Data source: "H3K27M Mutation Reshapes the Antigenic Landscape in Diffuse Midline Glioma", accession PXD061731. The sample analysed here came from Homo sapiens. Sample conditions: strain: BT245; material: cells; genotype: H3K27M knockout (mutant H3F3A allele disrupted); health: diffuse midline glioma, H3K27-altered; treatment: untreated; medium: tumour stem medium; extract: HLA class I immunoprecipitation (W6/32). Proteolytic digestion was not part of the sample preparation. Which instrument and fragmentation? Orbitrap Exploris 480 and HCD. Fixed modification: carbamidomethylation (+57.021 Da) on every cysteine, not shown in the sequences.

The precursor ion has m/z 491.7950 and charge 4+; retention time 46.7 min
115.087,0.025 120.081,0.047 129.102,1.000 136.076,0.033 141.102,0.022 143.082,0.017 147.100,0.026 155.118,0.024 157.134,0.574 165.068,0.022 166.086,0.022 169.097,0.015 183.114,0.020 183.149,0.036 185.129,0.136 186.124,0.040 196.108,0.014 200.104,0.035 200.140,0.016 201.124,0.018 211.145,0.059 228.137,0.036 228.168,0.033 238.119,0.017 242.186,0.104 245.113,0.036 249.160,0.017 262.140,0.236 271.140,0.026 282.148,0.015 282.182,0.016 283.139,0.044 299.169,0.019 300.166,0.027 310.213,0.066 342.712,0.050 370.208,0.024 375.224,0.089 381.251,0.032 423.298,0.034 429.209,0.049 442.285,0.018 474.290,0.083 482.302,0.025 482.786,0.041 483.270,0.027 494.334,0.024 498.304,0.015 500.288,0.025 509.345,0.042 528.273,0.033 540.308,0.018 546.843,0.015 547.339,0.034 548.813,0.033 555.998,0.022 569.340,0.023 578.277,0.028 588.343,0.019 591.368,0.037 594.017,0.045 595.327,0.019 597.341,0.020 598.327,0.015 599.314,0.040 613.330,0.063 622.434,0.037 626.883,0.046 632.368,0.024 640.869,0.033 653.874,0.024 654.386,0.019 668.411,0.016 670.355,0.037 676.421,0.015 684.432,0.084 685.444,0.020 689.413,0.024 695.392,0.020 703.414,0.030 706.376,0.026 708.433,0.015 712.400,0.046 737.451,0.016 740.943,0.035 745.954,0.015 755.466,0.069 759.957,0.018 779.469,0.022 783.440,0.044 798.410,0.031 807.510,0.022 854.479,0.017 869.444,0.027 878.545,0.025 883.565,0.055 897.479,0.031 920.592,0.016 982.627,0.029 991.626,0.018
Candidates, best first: {"ALNGKEVAAQVKAPLVLKD": "confident"}
PTMs: none
Chemical formula: C88H154N24O26
Theoretical neutral mass: 1963.1466 Da
Precursor mass error: +2.2 ppm
Share of listed intensity explained: 53%
Bonds covered: 14 of 18
Taxon: Homo sapiens
Stretches of unproven order: A1-L2, G4-K5, P14-L15, K18-D19
Peak assignments: 115.09 = int AA-CO, 141.10 = int AP-CO, 143.08 = int AA, 157.13 = a2, 169.10 = int AP, 183.15 = int PL-CO, 185.13 = b2, 186.12 = int GK, 200.10 = int AQ, 200.14 = int KA, 211.15 = int PL, 228.14 = int LN, 242.19 = int LK, 245.11 = y2-NH3, 262.14 = y2, 271.14 = int AAQ, 282.15 = b3-NH3, 282.18 = int APL, 299.17 = b3, 300.17 = int NGK, 310.21 = int PLV, 370.21 = int VAAQ, 375.22 = y3, 381.25 = int APLV, 423.30 = int PLVL, 429.21 = int NGKE, 442.29 = y8++, 474.29 = y4, 546.84 = y10-H2O++, 547.34 = y10-NH3++, 556.00 = y16+++, 591.37 = y11++, 594.02 = y17+++, 595.33 = b6-H2O, 613.33 = b6, 626.88 = y12++, 640.87 = b13++, 676.42 = y13++, 684.43 = y6, 712.40 = b7, 737.45 = y7-H2O, 740.94 = y14++, 755.47 = y7, 783.44 = b8, 854.48 = b9, 883.57 = y8, 982.63 = y9